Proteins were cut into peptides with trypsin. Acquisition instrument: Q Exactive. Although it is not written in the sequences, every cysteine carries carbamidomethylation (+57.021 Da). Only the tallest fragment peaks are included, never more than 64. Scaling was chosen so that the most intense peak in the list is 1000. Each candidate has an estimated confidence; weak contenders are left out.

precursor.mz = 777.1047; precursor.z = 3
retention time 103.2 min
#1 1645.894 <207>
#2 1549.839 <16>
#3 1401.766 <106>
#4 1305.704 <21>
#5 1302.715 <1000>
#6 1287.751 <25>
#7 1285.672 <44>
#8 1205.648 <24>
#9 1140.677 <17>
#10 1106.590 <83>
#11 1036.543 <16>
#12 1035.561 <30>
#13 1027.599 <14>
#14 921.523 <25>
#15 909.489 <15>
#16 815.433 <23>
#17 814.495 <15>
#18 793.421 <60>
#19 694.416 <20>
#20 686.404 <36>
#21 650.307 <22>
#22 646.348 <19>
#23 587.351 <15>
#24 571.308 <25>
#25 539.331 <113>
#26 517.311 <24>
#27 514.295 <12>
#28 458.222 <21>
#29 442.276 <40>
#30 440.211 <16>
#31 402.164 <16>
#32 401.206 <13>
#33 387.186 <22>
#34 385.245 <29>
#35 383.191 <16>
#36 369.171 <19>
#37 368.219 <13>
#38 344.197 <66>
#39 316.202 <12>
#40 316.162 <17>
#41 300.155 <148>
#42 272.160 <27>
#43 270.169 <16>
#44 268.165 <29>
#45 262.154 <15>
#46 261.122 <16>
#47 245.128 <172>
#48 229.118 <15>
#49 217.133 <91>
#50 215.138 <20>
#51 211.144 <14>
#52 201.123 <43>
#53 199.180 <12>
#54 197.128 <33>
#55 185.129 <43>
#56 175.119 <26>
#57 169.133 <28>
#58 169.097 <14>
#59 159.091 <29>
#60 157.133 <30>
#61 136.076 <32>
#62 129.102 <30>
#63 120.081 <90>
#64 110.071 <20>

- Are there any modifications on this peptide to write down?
  No, none.

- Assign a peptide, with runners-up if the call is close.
  IADITGLPFVPVANKFEALASR
Posterior probability: 0.98
Competing matches: none found

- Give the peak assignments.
  175.12 = y1; 262.15 = y2; 517.31 = y5; 646.35 = y6; 793.42 = y7; 921.52 = y8; 1035.56 = y9; 1106.59 = y10; 1205.65 = y11; 1302.72 = y12; 1401.77 = y13; 1645.89 = y15; 185.13 = b2; 300.16 = b3; 514.30 = b5; 571.31 = b6; 1027.60 = b10; 245.13 = y2-NH3; 316.16 = y3-NH3; 1285.67 = y12-NH3; 157.13 = a2; 272.16 = a3; 169.13 = int(VP-CO); 197.13 = int(VP); 201.12 = int(DI-CO); 211.14 = int(LP); 215.14 = int(IT); 229.12 = int(DI); 268.17 = int(GLP); 344.20 = int(PFV); 385.25 = int(ITGL); 387.19 = int(DITG); 401.21 = int(ADIT); 120.08 = F immonium

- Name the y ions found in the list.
  y1, y2, y5, y6, y7, y8, y9, y10, y11, y12, y13 and y15.

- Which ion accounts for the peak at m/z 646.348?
  That peak, m/z 646.348, is y6: the last 6 residues (EALASR), charge 1+.

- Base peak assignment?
  The peak at m/z 1302.715 is assigned to y12, which represents the last 12 residues (PVANKFEALASR), charge 1+.

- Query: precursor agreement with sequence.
  By calculation the m/z is 777.1020, which means an error of +3.5 ppm.